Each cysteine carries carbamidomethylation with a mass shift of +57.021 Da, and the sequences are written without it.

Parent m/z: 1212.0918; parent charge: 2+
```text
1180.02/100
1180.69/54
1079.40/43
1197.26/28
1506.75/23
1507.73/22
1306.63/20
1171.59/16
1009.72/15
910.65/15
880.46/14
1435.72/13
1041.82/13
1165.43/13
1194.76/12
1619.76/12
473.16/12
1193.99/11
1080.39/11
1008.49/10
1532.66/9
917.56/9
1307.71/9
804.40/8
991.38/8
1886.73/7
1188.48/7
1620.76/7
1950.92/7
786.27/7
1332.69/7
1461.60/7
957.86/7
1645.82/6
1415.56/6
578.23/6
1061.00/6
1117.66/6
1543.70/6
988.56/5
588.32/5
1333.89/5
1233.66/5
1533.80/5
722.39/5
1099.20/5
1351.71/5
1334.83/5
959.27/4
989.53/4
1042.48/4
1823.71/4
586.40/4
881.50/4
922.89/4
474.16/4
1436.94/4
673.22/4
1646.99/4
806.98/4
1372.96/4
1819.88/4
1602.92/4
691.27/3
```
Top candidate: (+26.02)-SLDM(+15.99)DSIIAEVKAQYEDIANR, 85%
Monoisotopic mass: 2422.1686 Da
Precursor error: +0.2 ppm
Taxon: Homo sapiens
Precursor neutral mass: 2422.169 Da
Peaks accounted for:
y9 1079.40
y13 1506.75
y13+i 1507.73
y11 1306.63
y16(2+) 910.65
y7 880.46
y12 1435.72
y18(2+) 1041.82
y14 1619.76
y4 473.16
y9+i 1080.39
y8 1008.49
b8 917.56
y11+i 1307.71
b7 804.40
y8-NH3 991.38
y14+i 1620.76
b17 1950.92
b7-H2O 786.27
b13 1415.56
b14 1543.70
b9 988.56
y5 588.32
y19(2+) 1099.20
y7+i 881.50
y4+i 474.16
b6-H2O 673.22
y16 1819.88
y14-NH3 1602.92
b6 691.27

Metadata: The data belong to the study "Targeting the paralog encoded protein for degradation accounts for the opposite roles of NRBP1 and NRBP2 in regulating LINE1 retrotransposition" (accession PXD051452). The specimen is from Homo sapiens. Sample conditions: strain: MCF-7; material: cells; extract: immunoprecipitate, in-gel trypsin digest. Proteins were proteolysed with trypsin. Fragment tolerance: 0.5 m/z.